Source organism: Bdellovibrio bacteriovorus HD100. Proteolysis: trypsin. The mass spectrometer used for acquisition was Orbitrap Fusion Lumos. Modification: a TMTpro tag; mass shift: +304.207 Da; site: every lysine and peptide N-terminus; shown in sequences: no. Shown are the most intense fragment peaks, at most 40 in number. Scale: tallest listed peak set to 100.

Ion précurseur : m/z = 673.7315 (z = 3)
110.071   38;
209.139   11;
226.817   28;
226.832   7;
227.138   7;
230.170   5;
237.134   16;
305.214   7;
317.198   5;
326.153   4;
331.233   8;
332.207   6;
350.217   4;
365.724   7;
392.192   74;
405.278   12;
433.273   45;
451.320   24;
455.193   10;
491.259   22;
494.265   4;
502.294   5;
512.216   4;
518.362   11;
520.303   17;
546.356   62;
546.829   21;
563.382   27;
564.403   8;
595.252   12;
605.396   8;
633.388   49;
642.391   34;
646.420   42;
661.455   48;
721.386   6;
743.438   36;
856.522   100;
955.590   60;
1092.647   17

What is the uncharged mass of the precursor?
2018.173 Da = 3 × (m/z − 1.00728).

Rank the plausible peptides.
- QSLPPMEGTLPLK | 0.99

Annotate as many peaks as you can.
305.214 -> intact tag, 326.153 -> internal-PPM, 331.233 -> y3^2, 405.278 -> a1, 433.273 -> b1, 451.320 -> y1, 455.193 -> internal-PPME, 502.294 -> b2-18, 512.216 -> internal-PPMEG, 520.303 -> b2, 564.403 -> y2, 605.396 -> a3, 633.388 -> b3, 661.455 -> y3